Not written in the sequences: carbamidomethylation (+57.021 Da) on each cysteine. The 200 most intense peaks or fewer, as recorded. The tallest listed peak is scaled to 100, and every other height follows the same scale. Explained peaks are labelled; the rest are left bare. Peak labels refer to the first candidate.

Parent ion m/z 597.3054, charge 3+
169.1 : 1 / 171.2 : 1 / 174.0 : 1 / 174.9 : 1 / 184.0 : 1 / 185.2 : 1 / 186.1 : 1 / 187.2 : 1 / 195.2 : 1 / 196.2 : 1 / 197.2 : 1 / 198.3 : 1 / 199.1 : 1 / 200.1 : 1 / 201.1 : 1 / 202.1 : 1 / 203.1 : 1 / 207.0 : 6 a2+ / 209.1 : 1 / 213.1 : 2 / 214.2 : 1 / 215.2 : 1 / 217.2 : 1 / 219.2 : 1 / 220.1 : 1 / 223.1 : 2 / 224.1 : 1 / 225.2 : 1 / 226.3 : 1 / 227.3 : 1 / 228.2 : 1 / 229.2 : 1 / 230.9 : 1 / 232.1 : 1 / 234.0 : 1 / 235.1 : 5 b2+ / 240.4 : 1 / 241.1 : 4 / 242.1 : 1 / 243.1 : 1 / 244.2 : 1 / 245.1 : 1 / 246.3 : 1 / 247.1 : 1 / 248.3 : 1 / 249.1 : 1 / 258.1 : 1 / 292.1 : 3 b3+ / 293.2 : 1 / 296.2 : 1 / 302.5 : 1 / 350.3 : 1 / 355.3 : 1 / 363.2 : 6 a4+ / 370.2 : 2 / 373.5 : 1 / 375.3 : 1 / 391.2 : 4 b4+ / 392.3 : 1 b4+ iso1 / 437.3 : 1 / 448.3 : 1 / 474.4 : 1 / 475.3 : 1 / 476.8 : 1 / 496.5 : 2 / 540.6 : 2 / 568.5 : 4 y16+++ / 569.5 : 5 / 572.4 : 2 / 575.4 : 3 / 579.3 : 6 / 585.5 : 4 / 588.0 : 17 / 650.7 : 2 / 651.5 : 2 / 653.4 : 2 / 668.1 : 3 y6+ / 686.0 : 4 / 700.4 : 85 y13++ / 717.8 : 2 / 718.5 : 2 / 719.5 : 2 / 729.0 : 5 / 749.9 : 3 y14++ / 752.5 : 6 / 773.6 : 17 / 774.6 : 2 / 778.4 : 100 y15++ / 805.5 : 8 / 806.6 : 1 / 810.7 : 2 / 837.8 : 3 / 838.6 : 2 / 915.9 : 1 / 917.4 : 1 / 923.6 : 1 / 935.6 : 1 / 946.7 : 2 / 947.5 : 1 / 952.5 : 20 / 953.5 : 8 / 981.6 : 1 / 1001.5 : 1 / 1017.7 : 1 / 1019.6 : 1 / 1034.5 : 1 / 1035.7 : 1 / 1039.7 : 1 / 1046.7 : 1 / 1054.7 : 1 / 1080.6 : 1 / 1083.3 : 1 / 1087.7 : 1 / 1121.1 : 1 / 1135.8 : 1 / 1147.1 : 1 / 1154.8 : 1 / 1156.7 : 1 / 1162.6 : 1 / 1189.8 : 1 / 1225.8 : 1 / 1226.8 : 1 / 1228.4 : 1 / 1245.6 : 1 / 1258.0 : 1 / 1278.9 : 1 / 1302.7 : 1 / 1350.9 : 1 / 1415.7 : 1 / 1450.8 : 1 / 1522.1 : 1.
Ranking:
* SFGVPLTSVSFMTHGSK[+8.0142] - 0.90
Modifications: a heavy SILAC label on K17
Formula: C74[13C]6H124N18[15N]2O24S
Theoretical neutral mass: 1788.8960 Da
Share of listed intensity explained: 56%
Cleavages seen: 5 of 16
Source protein: Uncharacterized protein (NWMN_1123, A0A0H3KFY5)
Location: 228-244
Taxon: Staphylococcus aureus
Measured neutral mass: 1788.894 Da
Residues whose order the peaks leave open: P5-F11, M12-K17

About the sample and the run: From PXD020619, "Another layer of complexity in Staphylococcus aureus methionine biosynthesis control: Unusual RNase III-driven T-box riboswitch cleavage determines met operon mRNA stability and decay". Species of origin: Staphylococcus aureus subsp. aureus str. Newman. Sample details: strain: Newman; material: cells; medium: chemically defined medium without methionine; treatment: methionine addition after methionine deprivation; dose: 10 mM methionine. Protease used: trypsin. Low-resolution MS/MS; allow 0.5 m/z on fragment masses.